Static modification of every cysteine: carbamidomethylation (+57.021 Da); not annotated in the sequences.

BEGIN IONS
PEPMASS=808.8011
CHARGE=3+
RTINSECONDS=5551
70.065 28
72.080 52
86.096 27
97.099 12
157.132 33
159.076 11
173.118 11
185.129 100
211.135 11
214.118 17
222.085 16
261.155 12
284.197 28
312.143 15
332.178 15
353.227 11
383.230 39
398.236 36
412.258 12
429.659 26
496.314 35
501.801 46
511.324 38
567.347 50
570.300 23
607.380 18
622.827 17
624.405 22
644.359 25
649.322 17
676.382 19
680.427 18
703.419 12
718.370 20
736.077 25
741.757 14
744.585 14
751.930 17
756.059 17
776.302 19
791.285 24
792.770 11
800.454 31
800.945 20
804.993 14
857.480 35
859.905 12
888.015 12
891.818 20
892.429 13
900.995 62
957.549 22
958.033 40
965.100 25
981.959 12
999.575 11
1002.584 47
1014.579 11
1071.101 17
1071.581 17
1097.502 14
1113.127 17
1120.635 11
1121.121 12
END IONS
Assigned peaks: 1002.584 = y9, 501.801 = y9(2+), 751.930 = y14(2+), 800.454 = y15(2+) +P, 857.480 = y16(2+) +N, 900.995 = y17(2+) +S, 957.549 = y18(2+) +I, 1071.101 = y20(2+) +NL, 1120.635 = y21(2+) +V, 185.129 = b2 +AI, 284.197 = b3 +V, 398.236 = b4 +N, 511.324 = b5 +L, 624.405 = b6 +I, 703.419 = y6-H2O, 607.380 = b6-NH3, 157.132 = a2, 214.118 = internal VN, 70.065 = imm P, 72.080 = imm V, 86.096 = imm L/I
Proposed peptide: AIVNLISNPVNSTVPIAAEVFKK, probability 90%
PTMs: none | Error: +1.1 ppm | Intensity explained: 47% | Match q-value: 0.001 | Source protein: Malate dehydrogenase (L484_016089, W9RYI8) | Measured neutral mass: 2423.381 Da | Order not fixed by the main ion series: A1-I2, V10-V14, P15-K23

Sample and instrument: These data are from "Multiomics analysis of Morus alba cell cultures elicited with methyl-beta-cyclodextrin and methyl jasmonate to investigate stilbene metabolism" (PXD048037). The sample was obtained from Morus alba. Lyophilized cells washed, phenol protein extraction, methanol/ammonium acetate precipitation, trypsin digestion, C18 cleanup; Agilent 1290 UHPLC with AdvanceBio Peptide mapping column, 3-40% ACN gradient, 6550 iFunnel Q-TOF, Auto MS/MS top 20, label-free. Conditions of this sample: material: suspension culture cells; extract: total protein, phenol extraction, tryptic digest; time: 24 h. Proteolytic enzyme: trypsin. Peptides were fragmented with CID and the spectra were recorded on 6550 iFunnel Q-TOF LC/MS.